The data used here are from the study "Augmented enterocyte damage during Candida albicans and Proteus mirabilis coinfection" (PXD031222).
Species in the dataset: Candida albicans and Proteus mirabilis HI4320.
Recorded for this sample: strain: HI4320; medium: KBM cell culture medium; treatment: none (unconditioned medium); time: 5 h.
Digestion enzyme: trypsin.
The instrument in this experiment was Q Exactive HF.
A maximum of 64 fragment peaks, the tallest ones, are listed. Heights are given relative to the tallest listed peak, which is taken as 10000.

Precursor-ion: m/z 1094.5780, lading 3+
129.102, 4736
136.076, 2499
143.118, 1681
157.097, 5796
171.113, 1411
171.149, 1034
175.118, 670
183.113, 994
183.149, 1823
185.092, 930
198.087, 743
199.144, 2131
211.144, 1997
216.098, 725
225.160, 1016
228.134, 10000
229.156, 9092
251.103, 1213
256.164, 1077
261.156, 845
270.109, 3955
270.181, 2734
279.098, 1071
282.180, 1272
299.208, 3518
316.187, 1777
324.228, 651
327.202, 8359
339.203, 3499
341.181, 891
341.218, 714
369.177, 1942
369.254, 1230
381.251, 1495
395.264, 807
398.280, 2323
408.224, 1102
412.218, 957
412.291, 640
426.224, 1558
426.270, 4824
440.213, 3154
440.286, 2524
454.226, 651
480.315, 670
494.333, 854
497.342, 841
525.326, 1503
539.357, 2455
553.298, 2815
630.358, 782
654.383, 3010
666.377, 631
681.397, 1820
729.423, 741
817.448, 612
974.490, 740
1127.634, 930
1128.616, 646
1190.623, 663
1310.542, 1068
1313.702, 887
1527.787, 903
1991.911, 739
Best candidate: GVAVVVLPGDVALKPAPEDAHENWYPLQSPL
Assignment confidence: fairly confident
Chemical formula: C152H233N37O44
Calculated mass: 3280.7132 Da
Mass error: -0.3 ppm
Explained intensity: 69%
Cleavages seen: 8 of 30
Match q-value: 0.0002
Neutral mass: 3280.712 Da
Specificity: one end was not made by the enzyme
Stretches of unproven order: G1-V2, V6-W24, P26-Q28, P30-L31
Peak identities:
228.134 → b3
229.156 → y2
327.202 → b4
157.097 → b2
426.270 → b5
129.102 → a2
270.109 → internal PGD
299.208 → a4
339.203 → internal PLQ
440.213 → internal PGDVA
654.383 → y6
553.298 → internal PGDVAL
270.181 → internal VAV
136.076 → immonium Y
398.280 → a5
199.144 → internal VV
211.144 → y2-H2O
369.177 → internal PGDV
316.187 → y3
143.118 → internal VA-CO
171.113 → internal VA
171.149 → internal VV-CO
185.092 → internal SP
198.087 → internal QS-H2O
216.098 → internal QS
412.291 → internal VALK
817.448 → y7